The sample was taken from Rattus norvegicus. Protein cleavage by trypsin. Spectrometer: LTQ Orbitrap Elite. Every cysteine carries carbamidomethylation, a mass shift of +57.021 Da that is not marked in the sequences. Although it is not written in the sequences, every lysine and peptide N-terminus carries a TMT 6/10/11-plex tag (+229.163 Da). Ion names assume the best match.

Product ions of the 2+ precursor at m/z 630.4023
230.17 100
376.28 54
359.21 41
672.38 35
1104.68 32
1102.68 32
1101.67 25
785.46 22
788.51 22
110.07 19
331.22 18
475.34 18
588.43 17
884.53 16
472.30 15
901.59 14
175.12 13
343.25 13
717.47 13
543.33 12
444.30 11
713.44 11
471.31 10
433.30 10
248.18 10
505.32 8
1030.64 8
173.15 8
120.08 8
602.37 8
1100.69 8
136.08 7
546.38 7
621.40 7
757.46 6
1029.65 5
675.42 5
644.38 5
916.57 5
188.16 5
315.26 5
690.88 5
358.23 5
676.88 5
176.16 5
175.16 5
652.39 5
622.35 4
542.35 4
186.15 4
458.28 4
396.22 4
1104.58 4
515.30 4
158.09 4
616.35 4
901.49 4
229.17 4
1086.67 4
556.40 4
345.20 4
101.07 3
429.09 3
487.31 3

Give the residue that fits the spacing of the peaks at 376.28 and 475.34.
For a gap of 99.06, the match is valine (V), with residue mass 99.07.

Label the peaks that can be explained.
376.28 = y1 | 475.34 = y2 | 588.43 = y3 | 717.47 = y4 | 788.51 = y5 | 901.59 = y6 | 359.21 = b1 | 472.30 = b2 | 543.33 = b3 | 672.38 = b4 | 785.46 = b5 | 884.53 = b6 | 331.22 = a1 | 444.30 = a2 | 644.38 = a4 | 757.46 = a5 | 621.40 = prec-H2O(2+) | 230.17 = cleaved tag

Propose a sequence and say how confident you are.
ELAELVK (confidence 0.99)

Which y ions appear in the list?
y1, y2, y3, y4, y5 and y6.

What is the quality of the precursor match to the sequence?
The m/z calculates to 630.4024, so the error is -0.1 ppm.